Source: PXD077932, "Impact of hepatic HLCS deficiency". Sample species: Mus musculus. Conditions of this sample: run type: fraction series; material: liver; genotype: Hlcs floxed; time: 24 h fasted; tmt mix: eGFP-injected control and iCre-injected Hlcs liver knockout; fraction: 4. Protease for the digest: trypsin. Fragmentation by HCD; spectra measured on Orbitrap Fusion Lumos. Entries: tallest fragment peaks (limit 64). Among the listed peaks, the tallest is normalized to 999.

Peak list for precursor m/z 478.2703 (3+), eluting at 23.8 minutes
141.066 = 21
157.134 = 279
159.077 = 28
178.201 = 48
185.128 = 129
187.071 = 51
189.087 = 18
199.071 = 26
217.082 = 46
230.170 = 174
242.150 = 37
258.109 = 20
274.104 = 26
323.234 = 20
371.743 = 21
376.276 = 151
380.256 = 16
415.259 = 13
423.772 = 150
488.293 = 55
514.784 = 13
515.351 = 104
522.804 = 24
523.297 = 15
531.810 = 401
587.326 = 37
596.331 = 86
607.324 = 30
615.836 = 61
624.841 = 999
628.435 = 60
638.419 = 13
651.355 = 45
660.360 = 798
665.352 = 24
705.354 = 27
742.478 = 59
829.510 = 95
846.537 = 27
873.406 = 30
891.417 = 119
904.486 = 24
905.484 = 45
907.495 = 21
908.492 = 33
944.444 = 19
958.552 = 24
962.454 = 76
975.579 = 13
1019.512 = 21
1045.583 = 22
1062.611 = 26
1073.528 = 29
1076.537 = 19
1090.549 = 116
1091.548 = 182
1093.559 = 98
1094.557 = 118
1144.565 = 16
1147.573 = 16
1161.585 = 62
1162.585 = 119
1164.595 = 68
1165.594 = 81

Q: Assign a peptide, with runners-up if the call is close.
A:
#1 LAGESESNLRK[TMT6plex] (confident, 99%)

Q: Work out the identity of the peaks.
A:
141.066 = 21 ?
157.134 = 279 a2
159.077 = 28 internal-GE-CO
178.201 = 48 ?
185.128 = 129 b2
187.071 = 51 internal-GE
189.087 = 18 internal-ES-CO
199.071 = 26 internal-ES-H2O
217.082 = 46 internal-ES
230.170 = 174 whole tag
242.150 = 37 b3
258.109 = 20 internal-AGE
274.104 = 26 internal-GES
323.234 = 20 y3++
371.743 = 21 y4-NH3++
376.276 = 151 y1
380.256 = 16 y4++
415.259 = 13 y5-NH3++
423.772 = 150 y5++
488.293 = 55 y6++
514.784 = 13 ?
515.351 = 104 y2-NH3
522.804 = 24 y7-H2O++
523.297 = 15 y7-NH3++
531.810 = 401 y7++
587.326 = 37 y8-H2O++
596.331 = 86 y8++
607.324 = 30 ?
615.836 = 61 y9-H2O++
624.841 = 999 y9++
628.435 = 60 y3-NH3
638.419 = 13 ?
651.355 = 45 y10-H2O++
660.360 = 798 y10++
665.352 = 24 ?
705.354 = 27 ?
742.478 = 59 y4-NH3
829.510 = 95 y5-NH3
846.537 = 27 y5
873.406 = 30 ?
891.417 = 119 ?
904.486 = 24 ?
905.484 = 45 ?
907.495 = 21 ?
908.492 = 33 ?
944.444 = 19 ?
958.552 = 24 y6-NH3
962.454 = 76 ?
975.579 = 13 y6
1019.512 = 21 ?
1045.583 = 22 y7-NH3
1062.611 = 26 y7
1073.528 = 29 ?
1076.537 = 19 ?
1090.549 = 116 ?
1091.548 = 182 ?
1093.559 = 98 ?
1094.557 = 118 ?
1144.565 = 16 ?
1147.573 = 16 ?
1161.585 = 62 ?
1162.585 = 119 ?
1164.595 = 68 ?
1165.594 = 81 ?

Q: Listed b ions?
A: b2 and b3.

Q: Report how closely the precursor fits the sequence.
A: Error in ppm: +0.4 (calculated m/z 478.2701).

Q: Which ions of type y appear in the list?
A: y1, y3, y4, y5, y6, y7, y8, y9 and y10.